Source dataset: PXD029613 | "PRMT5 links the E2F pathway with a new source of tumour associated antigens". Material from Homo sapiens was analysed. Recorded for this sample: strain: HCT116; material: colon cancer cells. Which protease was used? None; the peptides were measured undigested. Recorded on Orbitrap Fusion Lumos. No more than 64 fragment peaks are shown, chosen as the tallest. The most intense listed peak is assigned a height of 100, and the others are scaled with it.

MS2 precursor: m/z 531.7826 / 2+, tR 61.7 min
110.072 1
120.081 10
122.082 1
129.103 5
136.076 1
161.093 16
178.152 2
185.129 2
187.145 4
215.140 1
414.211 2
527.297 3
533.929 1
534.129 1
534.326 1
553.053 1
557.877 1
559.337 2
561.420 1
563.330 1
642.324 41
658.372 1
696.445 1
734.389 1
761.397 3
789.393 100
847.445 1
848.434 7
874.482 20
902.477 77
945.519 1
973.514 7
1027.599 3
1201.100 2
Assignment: REQIDFLAA
Probability: 99%
Runners-up: none found
Modified residues: none; Monoisotopic mass: 1061.5506 Da; Error: +0.1 ppm; Matched intensity: 87%; Cleavages seen: 6 of 8; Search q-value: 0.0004; Source protein: Mitotic interactor and substrate of PLK1 (MISP, Q8IVT2); Species: Homo sapiens; Precursor neutral mass: 1061.551 Da; Order not shown by the fragments: R1-Q3
Peak assignments: 789.393 (b(6)), 902.477 (b(7)), 642.324 (b(5)), 874.482 (a(7)), 161.093 (y(2)), 120.081 (imm F), 973.514 (b(8)), 527.297 (b(4)), 761.397 (a(6)), 414.211 (b(3)), 185.129 (internal LA), 945.519 (a(8))